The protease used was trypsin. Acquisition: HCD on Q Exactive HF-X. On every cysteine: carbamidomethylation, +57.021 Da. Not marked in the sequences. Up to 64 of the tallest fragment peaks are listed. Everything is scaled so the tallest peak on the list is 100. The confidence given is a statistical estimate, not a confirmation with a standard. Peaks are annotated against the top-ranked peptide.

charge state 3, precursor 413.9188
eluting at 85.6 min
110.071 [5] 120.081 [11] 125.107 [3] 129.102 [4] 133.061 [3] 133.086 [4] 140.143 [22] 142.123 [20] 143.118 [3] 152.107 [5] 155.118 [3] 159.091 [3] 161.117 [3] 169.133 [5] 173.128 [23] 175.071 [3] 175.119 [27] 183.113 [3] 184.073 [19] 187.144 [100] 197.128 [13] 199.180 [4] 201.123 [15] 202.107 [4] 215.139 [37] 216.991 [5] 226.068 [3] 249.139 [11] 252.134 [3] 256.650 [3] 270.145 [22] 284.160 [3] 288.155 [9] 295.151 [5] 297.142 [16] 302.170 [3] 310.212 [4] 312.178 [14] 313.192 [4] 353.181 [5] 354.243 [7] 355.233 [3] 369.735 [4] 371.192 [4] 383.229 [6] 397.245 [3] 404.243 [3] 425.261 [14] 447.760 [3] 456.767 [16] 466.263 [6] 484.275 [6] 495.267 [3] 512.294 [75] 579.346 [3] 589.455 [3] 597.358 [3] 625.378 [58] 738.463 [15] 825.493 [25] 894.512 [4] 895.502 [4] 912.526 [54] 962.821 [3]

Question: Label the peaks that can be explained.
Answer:
y1	175.12
y2	312.18
y3	425.26
y4	512.29
y4(2+)	256.65
y5	625.38
y5(2+)	313.19
y6	738.46
y6(2+)	369.74
y7	825.49
y8	912.53
y8(2+)	456.77
b2	215.14
y2-NH3	295.15
y4-NH3	495.27
y7-H2O(2+)	404.24
y8-H2O	894.51
y8-NH3	895.50
y8-H2O(2+)	447.76
b2-H2O	197.13
b3-H2O	310.21
b4-H2O	397.25
b5-H2O	484.28
b6-H2O	597.36
a2	187.14
int LS-CO	173.13
int SS	175.07
int LS-H2O	183.11
int LS	201.12
int LSS-H2O	270.15
int TLS-H2O	284.16
int LSS	288.16
int TLS	302.17
immonium H	110.07

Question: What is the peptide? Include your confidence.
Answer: ITLSSLLSLHR
P(correct): 99%

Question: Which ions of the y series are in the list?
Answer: y1, y2, y3, y4, y5, y6, y7 and y8.